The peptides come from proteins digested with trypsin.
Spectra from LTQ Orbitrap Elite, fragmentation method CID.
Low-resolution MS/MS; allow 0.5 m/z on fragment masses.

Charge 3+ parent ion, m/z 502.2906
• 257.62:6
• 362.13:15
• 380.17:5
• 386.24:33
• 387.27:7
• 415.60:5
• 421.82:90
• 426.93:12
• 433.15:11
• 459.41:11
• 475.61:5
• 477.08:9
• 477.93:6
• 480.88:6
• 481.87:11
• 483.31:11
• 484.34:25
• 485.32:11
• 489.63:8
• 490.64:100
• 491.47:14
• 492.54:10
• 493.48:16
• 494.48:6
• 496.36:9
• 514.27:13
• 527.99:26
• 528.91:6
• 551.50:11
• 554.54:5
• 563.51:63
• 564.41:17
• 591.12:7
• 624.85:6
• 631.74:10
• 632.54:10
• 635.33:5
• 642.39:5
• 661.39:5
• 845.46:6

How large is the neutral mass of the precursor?
Subtract 1.00728 from the m/z and multiply the result by 3: 1503.850 Da.

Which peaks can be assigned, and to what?
421.82 y11^3 | 563.51 y10^2 | 386.24 y3 | 527.99 y9^2 | 362.13 b3-18 | 514.27 y4 | 426.93 y7^2 | 459.41 y12^3 | 551.50 b10-18^2 | 433.15 b4-18 | 631.74 y11^2 | 387.27 y3 13C | 845.46 b8-18 | 257.62 y4^2 | 642.39 y5 | 380.17 b3 | 635.33 b6-18

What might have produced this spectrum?
* ELHATTPLKKPNR	99%

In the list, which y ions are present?
y3, y4, y5, y7, y9, y10, y11 and y12.

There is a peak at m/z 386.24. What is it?
That's y3 at m/z 386.24, in other words the last 3 residues (PNR), charge 1+.